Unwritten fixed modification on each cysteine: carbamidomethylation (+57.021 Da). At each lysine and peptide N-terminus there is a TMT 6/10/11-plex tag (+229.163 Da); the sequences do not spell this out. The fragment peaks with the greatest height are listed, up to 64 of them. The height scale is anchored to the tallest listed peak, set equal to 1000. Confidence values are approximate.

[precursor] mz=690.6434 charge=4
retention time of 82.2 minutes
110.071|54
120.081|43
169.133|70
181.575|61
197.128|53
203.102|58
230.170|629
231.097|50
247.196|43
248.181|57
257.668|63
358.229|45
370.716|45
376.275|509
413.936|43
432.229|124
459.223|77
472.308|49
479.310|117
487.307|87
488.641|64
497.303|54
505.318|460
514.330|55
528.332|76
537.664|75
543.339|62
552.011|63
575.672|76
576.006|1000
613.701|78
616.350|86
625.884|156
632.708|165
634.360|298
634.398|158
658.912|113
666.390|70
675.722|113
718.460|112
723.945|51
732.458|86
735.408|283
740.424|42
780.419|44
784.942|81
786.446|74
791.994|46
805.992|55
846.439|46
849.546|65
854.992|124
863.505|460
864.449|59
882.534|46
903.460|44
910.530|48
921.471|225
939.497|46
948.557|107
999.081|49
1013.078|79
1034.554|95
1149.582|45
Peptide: QRPEGIKPVFDLGETEEK
How sure: 99%
PTMs: only the fixed ones | Precursor error: -1.0 ppm | Bonds covered: 14 of 17 | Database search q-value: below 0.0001 | From protein: MAP kinase-activating death domain protein (Madd, Q80U28) | Residues: 1137-1154 | Species: Mus musculus | Precursor neutral mass: 2758.544 Da | Residues whose order the peaks leave open: P3-E4, G5-I6, P8-V9
Peak annotations:
- 120.081: imm(F)
- 169.133: int PV-CO
- 197.128: int PV
- 203.102: int ET-CO
- 230.170: whole tag
- 231.097: int ET
- 257.668: b2++
- 358.229: b1
- 370.716: b4++
- 376.275: y1
- 459.223: int PVFD
- 487.307: y2-H2O
- 488.641: b9+++
- 497.303: b2-NH3
- 505.318: y2
- 514.330: b2
- 537.664: b10+++
- 576.006: b11+++
- 613.701: b12+++
- 616.350: y3-H2O
- 625.884: b7-NH3++
- 632.708: b13+++
- 634.360: y3
- 634.398: b7++
- 675.722: b14+++
- 723.945: b9-NH3++
- 732.458: b9++
- 735.408: y4
- 740.424: b4
- 780.419: b5-NH3
- 805.992: b10++
- 846.439: y5-H2O
- 854.992: b11-NH3++
- 863.505: b11++
- 864.449: y5
- 882.534: a6
- 903.460: y6-H2O
- 910.530: b6
- 921.471: y6
- 948.557: b13++
- 1013.078: b14++
- 1034.554: y7
- 1149.582: y8

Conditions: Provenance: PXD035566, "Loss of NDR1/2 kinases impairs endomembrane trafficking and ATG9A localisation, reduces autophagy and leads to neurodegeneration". Source species: Mus musculus. Sample conditions: strain: C57BL/6J background; material: hippocampus; time: postnatal day 20; extract: total proteome (phospho-enrichment flow-through), high-pH reversed-phase fraction; tmt mix: 5 control and 5 Ndr1/2 double knockout hippocampi; fraction: high-pH fraction 4. Proteins were proteolysed with trypsin. Recorded with HCD fragmentation (instrument: Orbitrap Eclipse).